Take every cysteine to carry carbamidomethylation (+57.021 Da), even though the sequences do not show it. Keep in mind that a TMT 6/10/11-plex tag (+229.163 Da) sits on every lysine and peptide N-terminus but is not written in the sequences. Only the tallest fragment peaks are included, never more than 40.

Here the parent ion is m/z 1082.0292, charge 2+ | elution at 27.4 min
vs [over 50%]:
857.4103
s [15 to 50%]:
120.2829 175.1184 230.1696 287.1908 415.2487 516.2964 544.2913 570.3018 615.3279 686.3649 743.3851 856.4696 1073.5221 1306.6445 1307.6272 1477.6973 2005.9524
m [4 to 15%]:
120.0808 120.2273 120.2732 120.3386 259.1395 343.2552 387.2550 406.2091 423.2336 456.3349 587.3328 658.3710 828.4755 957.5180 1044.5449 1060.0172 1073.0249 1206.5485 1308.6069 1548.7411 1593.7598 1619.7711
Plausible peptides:
- GQEAAGITSFDGTEFFTR	99%
Modified residues: only the fixed ones; Chemical formula: C93[13C]4H144N23[15N]O32; Theoretical neutral mass: 2162.0483 Da; Share of listed intensity explained: 83%; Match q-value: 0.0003; Protein match: Amidophosphoribosyltransferase (purF, A0A222EV20); Species: Qipengyuania flava; Precursor neutral mass: 2162.044 Da; Residues the ladder does not order: F10-D11, G12-E14, F16-T17
Explained peaks:
120.08  F immonium
175.12  y1
230.17  intact tag
259.14  y2-17
287.19  b1
387.26  a2
406.21  y3-17
415.25  b2
423.23  y3
516.30  a3
544.29  b3
570.30  y4
587.33  a4
615.33  b4
658.37  a5
686.36  b5
743.39  b6
828.48  a7
856.47  b7
857.41  y7
957.52  b8
1044.54  b9
1073.02  precursor-18^2
1073.52  precursor-17^2
1206.55  y10
1306.64  b11
1477.70  y13
1548.74  y14
1593.76  b14
1619.77  y15

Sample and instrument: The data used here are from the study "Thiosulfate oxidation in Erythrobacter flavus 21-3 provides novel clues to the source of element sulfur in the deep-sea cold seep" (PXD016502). Source species: Qipengyuania flava. Cells lysed in 8 M urea with sonication, reduced, alkylated and digested with trypsin; TMT labelled; high-pH reversed-phase fractionation into 18 fractions; nanoLC-MS/MS on a Q Exactive Plus with an EASY-nLC 1000. Digested with trypsin. Instrument = Q Exactive Plus; fragmentation = HCD.